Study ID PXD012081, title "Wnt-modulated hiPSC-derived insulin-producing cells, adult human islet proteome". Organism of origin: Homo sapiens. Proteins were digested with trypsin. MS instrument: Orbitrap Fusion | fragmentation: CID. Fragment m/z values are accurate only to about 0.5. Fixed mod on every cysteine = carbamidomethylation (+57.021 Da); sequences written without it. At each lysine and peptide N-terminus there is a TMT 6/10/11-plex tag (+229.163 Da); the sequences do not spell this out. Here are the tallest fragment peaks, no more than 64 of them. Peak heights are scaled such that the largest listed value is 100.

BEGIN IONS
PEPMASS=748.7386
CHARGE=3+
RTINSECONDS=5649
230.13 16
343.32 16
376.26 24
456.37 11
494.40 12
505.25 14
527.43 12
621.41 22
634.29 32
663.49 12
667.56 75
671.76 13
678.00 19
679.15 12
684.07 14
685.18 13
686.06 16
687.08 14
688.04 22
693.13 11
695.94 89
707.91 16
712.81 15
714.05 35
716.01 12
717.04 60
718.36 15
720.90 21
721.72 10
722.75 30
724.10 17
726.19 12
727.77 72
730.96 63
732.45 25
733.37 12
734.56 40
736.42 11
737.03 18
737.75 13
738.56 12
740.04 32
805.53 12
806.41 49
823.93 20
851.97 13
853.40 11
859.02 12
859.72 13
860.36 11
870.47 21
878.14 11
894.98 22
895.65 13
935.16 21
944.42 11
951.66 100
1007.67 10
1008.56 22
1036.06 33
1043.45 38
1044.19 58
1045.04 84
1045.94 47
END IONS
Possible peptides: {"ILAASWPQNREDEEK": "99%"}
Chemical formula: C93[13C]8H160N24[15N]2O31 | Calculated monoisotopic mass: 2243.1952 Da | Precursor mass error: -0.5 ppm | Explained intensity: 23% | Bonds covered: 8 of 14 | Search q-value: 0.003 | Protein: DNA repair protein complementing XP-C cells (XPC, Q01831) | Position in protein: 899-913 | Taxon: Homo sapiens | Neutral mass: 2243.194 Da | Stretches of unproven order: S5-R10, E11-D12
Fragment assignments:
343.32 b(1)+
376.26 y(1)+
456.37 b(2)+
505.25 y(2)+
527.43 b(3)+
634.29 y(3)+
684.07 b(10)++
806.41 b(12)++
823.93 y(11)++
859.72 y(12)++
860.36 y(5)-H2O+
870.47 b(13)++
894.98 y(13)++
935.16 b(14)++
951.66 y(14)++